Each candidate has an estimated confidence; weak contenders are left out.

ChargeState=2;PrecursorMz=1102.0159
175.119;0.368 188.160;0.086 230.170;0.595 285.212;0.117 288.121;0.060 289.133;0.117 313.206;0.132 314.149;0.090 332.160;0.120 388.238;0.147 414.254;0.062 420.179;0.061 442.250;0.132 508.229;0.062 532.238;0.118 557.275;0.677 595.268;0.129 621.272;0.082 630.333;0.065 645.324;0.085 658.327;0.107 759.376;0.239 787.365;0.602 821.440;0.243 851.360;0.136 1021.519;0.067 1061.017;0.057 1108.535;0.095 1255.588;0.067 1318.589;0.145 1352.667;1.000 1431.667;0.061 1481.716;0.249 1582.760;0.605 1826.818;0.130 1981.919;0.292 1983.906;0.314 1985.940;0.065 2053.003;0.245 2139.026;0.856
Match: [+229.1629]-M[+15.9949]EDTEPFSAELLSAMMR (firm)
PTMs: a TMT 6/10/11-plex tag on the N-terminus and oxidation on M1; Formula: C90[13C]4H152N21[15N]O32S3; Calculated monoisotopic mass: 2202.0210 Da; Explained intensity: 68%; Cleavages seen: 10 of 16; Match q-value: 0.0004; Protein: Guanine nucleotide-binding protein G(o) subunit alpha (Gnao1, P18872); Position in protein: 114-130; Residues whose order the peaks leave open: E2-D3, P6-F7, A9-E10, A14-M16
Peak annotations:
m/z 175.119: y1+
m/z 230.170: intact tag
m/z 288.121: internal SAE
m/z 289.133: y2-NH3+
m/z 314.149: internal PFS-H2O
m/z 332.160: internal PFS
m/z 420.179: y3-NH3+
m/z 442.250: b2-CH4SO+
m/z 508.229: y4+
m/z 532.238: internal PFSAE
m/z 557.275: b3-CH4SO+
m/z 595.268: y5+
m/z 621.272: b3+
m/z 645.324: internal PFSAEL
m/z 658.327: b4-CH4SO+
m/z 787.365: b5-CH4SO+
m/z 821.440: y7+
m/z 851.360: b5+
m/z 1021.519: y9+
m/z 1108.535: y10+
m/z 1318.589: b10-CH4SO+
m/z 1352.667: y12+
m/z 1481.716: y13+
m/z 1582.760: y14+
m/z 1826.818: y16+

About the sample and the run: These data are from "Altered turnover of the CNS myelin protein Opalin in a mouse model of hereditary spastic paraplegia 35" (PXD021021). The sample was prepared from Mus musculus. The peptides result from digestion with trypsin. Data were collected on LTQ Orbitrap Velos. Charge deconvolution was applied to those fragments whose charge was readable.